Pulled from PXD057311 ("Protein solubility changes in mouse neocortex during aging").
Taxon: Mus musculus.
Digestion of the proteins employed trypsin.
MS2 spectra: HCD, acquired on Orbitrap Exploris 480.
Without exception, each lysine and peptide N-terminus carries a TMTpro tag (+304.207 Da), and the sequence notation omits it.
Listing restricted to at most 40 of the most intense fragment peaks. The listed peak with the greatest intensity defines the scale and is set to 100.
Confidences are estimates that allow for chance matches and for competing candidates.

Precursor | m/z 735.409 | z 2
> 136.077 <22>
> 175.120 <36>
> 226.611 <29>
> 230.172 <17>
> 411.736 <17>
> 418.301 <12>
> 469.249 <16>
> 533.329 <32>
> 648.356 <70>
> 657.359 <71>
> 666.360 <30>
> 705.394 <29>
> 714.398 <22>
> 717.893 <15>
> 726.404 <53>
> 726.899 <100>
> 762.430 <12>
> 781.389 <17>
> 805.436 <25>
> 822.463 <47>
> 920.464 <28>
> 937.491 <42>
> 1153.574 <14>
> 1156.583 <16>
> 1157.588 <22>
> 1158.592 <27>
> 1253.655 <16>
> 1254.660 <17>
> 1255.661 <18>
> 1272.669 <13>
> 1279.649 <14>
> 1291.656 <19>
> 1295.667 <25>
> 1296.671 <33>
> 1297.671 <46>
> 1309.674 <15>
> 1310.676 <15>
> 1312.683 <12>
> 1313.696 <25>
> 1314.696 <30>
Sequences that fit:
* LDDSYRLQR: 98%
PTMs: only the fixed ones
Elemental formula: C57[13C]7H105N17[15N]2O20
Calculated monoisotopic mass: 1468.7959 Da
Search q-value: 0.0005
Measured neutral mass: 1468.803 Da
Annotation: {"parent-NH3++": 726.899, "b3": 648.356, "parent-H2O++": 726.404, "y6": 822.463, "y7": 937.491, "y1": 175.120, "b2": 533.329, "y7-NH3": 920.464, "y6-NH3": 805.436, "immonium Y": 136.077, "y6++": 411.736, "y7++": 469.249, "b1": 418.301}